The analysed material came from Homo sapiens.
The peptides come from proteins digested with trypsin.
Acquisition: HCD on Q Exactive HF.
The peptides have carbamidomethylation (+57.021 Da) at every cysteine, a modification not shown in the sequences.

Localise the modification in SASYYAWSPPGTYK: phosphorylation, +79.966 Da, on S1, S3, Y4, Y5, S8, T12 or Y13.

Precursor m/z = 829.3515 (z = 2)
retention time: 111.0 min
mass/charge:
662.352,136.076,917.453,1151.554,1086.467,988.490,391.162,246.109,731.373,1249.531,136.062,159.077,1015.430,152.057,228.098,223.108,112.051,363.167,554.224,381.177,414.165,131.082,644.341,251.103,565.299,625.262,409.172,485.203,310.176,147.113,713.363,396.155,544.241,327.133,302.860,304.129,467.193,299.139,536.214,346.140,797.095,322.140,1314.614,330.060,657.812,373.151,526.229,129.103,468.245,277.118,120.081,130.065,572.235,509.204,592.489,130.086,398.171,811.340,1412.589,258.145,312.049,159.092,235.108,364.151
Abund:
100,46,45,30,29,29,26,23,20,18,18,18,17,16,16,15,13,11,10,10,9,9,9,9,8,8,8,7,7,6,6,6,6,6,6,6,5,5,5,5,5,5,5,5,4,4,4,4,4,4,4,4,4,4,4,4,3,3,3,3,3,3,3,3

The evidence from b5 at 572.235, y8 at 1015.430 and y9 at 1086.467 fits S8 and not Y5. A fit to y8 at 1015.430, y9 at 1086.467 and y10 at 1249.531 is obtained with S8 and not with Y4. Checked against y4 at 468.245, y5 at 565.299 and y6 at 662.352: S8 fits, no fit for T12. SASYYAWS[Phospho]PPGTYK, modified at S8.

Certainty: firm, 99%
Annotated peaks: y1 (147.113); y2 (310.176); y4 (468.245); y5 (565.299); y6 (662.352); y8 (1015.430); y9 (1086.467); y10 (1249.531); y10²⁺ (625.262); y11 (1412.589); b2 (159.077); b3 (246.109); b4 (409.172); b5 (572.235); y1-H2O (129.103); y1-NH3 (130.086); y6-H2O (644.341); y7-H3PO4 (731.373); y8-H3PO4 (917.453); y9-H3PO4 (988.490); y10-H3PO4 (1151.554); y11-H3PO4 (1314.614); y11-H3PO4²⁺ (657.812); b3-H2O (228.098); b4-H2O (391.162); b5-H2O (554.224); b7-H2O (811.340); a2 (131.082); a4 (381.177); a5 (544.241); int. SY-CO (223.108); int. YA (235.108); int. SY (251.103); int. YY-CO (299.139); int. ASY-H2O (304.129); int. ASY (322.140); int. YY (327.133); int. SYY-H2O (396.155); int. YYA (398.171); int. SYY (414.165); int. ASYY (485.203); imm. Y (136.076); imm. W (159.092)